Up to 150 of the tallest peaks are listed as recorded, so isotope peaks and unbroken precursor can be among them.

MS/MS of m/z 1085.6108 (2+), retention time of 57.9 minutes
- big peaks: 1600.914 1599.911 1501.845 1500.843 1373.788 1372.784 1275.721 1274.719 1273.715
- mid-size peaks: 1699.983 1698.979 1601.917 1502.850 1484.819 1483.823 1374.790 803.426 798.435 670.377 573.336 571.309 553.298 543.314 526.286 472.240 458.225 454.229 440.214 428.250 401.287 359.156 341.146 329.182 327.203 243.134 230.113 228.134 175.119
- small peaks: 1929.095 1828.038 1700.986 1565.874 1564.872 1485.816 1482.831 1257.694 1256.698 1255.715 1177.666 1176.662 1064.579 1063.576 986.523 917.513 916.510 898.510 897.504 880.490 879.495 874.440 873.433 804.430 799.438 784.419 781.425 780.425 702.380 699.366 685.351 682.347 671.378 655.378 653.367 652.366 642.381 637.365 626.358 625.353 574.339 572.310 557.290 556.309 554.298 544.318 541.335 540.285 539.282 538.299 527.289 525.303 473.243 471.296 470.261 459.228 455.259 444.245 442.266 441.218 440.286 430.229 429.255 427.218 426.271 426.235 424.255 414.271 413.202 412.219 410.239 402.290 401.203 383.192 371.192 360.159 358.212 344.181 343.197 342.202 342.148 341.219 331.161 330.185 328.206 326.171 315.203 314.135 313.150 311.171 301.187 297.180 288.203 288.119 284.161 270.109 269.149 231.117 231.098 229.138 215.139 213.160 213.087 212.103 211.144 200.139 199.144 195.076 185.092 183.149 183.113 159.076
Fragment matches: internal-TG 159.076 | y1+ 175.119 | internal-PL-CO 183.149 | internal-VV 199.144 | internal-VQ-CO 200.139 | internal-PL 211.144 | internal-TGA-H2O 212.103 | internal-ET-H2O 213.087 | a2+ 215.139 | internal-VQ 228.134 | internal-VQ 13C 229.138 | internal-TGA 230.113 | internal-ET 231.098 | internal-TGA 13C 231.117 | b2+ 243.134 | internal-ETG-H2O 270.109 | internal-ETG 288.119 | y2+ 288.203 | b3-H2O+ 326.171 | internal-VVQ 327.203 | internal-VVQ 13C 328.206 | internal-TGAV 329.182 | internal-TGAV 13C 330.185 | internal-DII 342.202 | b3+ 344.181 | internal-PLF 358.212 | internal-ETGA 359.156 | internal-ETGA 13C 360.159 | b4-H2O+ 383.192 | b4+ 401.203 | y3+ 401.287 | y3+ 13C 402.290 | internal-VQVP 424.255 | internal-VVQV 426.271 | a5+ 444.245 | b5-H2O+ 454.229 | internal-PLFI 471.296 | b5+ 472.240 | b5+ 13C 473.243 | a6+ 543.314 | a6+ 13C 544.318 | b6-H2O+ 553.298 | b6-H2O+ 13C 554.298 | y5-NH3+ 556.309 | b6+ 571.309 | b6+ 13C 572.310 | y5+ 573.336 | y5+ 13C 574.339 | y11++ 637.365 | a7+ 642.381 | b7-H2O+ 652.366 | b7-H2O+ 13C 653.367 | b7+ 670.377 | b7+ 13C 671.378 | y6-NH3+ 685.351 | y6+ 702.380 | b8-H2O+ 780.425 | b8-H2O+ 13C 781.425 | b8+ 798.435 | b8+ 13C 799.438 | y7+ 803.426 | y7+ 13C 804.430 | b9-H2O+ 879.495 | b9+ 897.504 | b9+ 13C 898.510 | y8+ 916.510 | y8+ 13C 917.513 | y9+ 1063.576 | y9+ 13C 1064.579 | y10+ 1176.662 | y10+ 13C 1177.666 | y11-H2O+ 1255.715 | y11-NH3+ 1256.698 | y11-NH3+ 13C 1257.694 | y11+ 1273.715 | y11+ 13C 1274.719 | y11+ 13C2 1275.721 | y12+ 1372.784 | y12+ 13C 1373.788 | y12+ 13C2 1374.790 | y13-H2O+ 1482.831 | y13-NH3+ 1483.823 | y13-NH3+ 13C 1484.819 | y13-NH3+ 13C2 1485.816 | y13+ 1500.843 | y13+ 13C 1501.845 | y13+ 13C2 1502.850 | y14+ 1599.911 | y14+ 13C 1600.914 | y14+ 13C2 1601.917 | y15+ 1698.979 | y15+ 13C 1699.983 | y15+ 13C2 1700.986
Peptide matches:
  LETGAVVQVPLFITEGDIIR (prob. 99%)
Chemical formula: C99H164N24O30
Theoretical neutral mass: 2169.2045 Da
Intensity explained: 84%
Cleavages seen: 17 of 19
Protein match: Elongation factor P (efp, B5Y8M4)
Organism: Coprothermobacter proteolyticus
Order not fixed by the main ion series: L1-E2, G16-D17

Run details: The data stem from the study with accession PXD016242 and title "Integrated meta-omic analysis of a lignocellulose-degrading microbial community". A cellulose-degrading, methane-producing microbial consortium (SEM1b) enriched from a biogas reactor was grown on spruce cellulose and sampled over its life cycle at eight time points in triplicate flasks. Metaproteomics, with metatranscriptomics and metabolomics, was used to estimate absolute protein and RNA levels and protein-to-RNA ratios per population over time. Experimental condition: organism: SEM1b microbial consortium (Ruminiclostridium thermocellum, Coprothermobacter proteolyticus, Methanothermobacter thermautotrophicus and others); material: cells from culture; medium: spruce cellulose medium; time: 13 h. Enzyme: trypsin. Acquisition: HCD on Q Exactive.